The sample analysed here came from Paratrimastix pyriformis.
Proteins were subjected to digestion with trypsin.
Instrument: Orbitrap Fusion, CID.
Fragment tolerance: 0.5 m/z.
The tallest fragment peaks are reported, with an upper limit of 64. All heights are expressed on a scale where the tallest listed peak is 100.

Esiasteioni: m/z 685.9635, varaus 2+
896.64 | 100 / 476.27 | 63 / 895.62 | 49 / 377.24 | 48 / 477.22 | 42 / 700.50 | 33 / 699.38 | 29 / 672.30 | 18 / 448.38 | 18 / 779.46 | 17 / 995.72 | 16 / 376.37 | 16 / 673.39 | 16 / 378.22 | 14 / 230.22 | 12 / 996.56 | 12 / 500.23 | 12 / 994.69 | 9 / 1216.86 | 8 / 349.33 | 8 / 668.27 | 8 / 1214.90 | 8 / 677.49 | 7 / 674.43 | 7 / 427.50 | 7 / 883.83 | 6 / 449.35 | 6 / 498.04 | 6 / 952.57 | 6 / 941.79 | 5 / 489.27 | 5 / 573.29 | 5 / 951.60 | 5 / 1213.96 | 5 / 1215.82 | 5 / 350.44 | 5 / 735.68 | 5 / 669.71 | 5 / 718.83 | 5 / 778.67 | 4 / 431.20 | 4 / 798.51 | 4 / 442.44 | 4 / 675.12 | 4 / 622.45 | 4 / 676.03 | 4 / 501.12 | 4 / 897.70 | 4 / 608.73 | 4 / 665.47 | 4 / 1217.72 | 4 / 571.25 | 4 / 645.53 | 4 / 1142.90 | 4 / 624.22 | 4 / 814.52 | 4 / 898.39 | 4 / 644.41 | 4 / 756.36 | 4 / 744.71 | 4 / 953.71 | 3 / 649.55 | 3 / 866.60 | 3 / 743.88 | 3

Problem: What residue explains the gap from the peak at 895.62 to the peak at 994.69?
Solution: Spacing 99.07 -> valine (V), residue mass 99.07.

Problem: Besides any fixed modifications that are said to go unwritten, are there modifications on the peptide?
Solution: Yes, list a TMT 6/10/11-plex tag on the N-terminus and a TMT 6/10/11-plex tag on K8.

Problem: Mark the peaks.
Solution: 376.37 [y1], 489.27 [y2], 699.38 [y4], 798.51 [y5], 895.62 [y6], 994.69 [y7], 498.04 [y7^2], 377.24 [b1], 476.27 [b2], 573.29 [b3], 672.30 [b4], 995.72 [b7], 349.33 [a1], 644.41 [a4], 448.38 [a2 or y6^2], 378.22 [b1 isotope], 996.56 [b7 isotope]

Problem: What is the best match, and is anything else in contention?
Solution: [TMT6plex]-FVPVPLLK[TMT6plex] [99%]

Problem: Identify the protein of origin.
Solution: 40S ribosomal protein S7 (PAPYR_4824, A0ABQ8UJ93), residues 64 to 71.

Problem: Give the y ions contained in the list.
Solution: y1, y2, y4, y5, y6 and y7.

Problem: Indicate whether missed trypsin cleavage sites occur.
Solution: None were missed.